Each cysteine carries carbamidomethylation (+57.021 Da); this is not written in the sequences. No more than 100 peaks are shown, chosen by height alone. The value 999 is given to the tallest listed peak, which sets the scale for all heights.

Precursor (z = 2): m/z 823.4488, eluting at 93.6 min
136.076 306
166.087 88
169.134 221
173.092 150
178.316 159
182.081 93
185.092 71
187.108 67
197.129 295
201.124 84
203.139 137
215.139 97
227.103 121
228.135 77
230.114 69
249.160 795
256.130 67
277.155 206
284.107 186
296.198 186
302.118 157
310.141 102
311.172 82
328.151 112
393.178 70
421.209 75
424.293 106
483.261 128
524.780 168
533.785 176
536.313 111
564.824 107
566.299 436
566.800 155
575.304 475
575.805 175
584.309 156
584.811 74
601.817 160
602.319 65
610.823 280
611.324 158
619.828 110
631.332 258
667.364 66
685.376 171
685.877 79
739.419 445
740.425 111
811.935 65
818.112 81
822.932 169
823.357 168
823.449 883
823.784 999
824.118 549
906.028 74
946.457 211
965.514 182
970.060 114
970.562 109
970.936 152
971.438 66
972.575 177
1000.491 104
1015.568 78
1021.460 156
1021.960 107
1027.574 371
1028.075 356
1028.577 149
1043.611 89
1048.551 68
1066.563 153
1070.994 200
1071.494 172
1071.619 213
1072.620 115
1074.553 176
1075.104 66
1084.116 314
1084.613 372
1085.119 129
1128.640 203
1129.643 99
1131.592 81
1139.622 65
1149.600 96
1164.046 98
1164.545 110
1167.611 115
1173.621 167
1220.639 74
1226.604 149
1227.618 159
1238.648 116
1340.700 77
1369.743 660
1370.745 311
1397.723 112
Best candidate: YIPVVKPSMPETTAL
Probability: 0.99
Mods: none
Precursor mass error: +2.0 ppm
Explained intensity: 27%
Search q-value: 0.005
Measured neutral mass: 1644.883 Da
Fragment annotation: 136.076 is imm. Y; 203.139 is y2; 249.160 is a2; 277.155 is b2; 296.198 is int. PVV; 310.141 is int. PET-H2O; 328.151 is int. PET; 424.293 is int. PVVK; 631.332 is y6; 685.376 is y13^2; 685.877 is y13^2 M+1; 823.449 is parent^2; 946.457 is y9; 1015.568 is b9; 1074.553 is y10; 1173.621 is y11; 1369.743 is y13; 1370.745 is y13 M+1

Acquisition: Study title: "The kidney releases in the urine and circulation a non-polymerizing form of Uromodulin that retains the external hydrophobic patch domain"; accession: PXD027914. Sample source (organism): Homo sapiens. Recorded for this sample: method: Orbitrap Fusion Lumos, chymotrypsin digest, EThcD. The proteins underwent chymotrypsin digestion. Fragmented by HCD.